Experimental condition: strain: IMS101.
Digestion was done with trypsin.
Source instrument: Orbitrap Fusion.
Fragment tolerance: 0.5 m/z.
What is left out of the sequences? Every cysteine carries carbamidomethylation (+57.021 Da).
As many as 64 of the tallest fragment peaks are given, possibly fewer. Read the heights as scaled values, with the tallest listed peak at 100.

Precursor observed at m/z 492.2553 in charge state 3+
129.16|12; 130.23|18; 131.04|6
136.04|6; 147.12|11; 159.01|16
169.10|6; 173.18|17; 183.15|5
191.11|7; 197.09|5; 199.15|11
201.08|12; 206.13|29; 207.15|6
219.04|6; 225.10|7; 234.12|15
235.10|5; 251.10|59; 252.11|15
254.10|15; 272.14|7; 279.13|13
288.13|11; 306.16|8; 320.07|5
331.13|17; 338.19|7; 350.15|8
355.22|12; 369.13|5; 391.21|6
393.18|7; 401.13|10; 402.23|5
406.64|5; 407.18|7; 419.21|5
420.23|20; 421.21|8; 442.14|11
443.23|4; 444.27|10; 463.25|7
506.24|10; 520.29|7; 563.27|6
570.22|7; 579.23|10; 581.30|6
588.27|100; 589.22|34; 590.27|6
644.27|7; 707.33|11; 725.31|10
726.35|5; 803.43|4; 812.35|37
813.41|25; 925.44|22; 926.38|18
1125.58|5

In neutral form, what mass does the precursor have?
1473.744 Da, from (m/z − 1.00728) × 3.

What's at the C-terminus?
Lysine, K.

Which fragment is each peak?
y5 (588.27), a2 (251.10), y7 (812.35), y5 isotope (589.22), y7 isotope (813.41), y8 (925.44), y3 (420.23), imm. W (159.01), y2 (234.12), b2 (279.13), y1-H2O (129.16), y6-H2O (707.33), y1 (147.12), y6 (725.31), b8++ (444.27), b3 (350.15), y3 isotope (421.21), y5-H2O (570.22), y7++ (407.18), y8++ (463.25), y10++ (563.27), y6 isotope (726.35), y10 (1125.58), b4-H2O (419.21)

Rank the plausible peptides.
MFASILSHPAWSK [99%]

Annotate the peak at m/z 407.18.
Peak at m/z 407.18, assigned y7++: the last 7 residues (SHPAWSK), charge 2+.

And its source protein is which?
GUN4-like (Tery_3036, Q10ZY7), residues 228 to 240.

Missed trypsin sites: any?
None present.

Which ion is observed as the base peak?
Identity of m/z 588.27: y5 - the last 5 residues (PAWSK), charge 1+.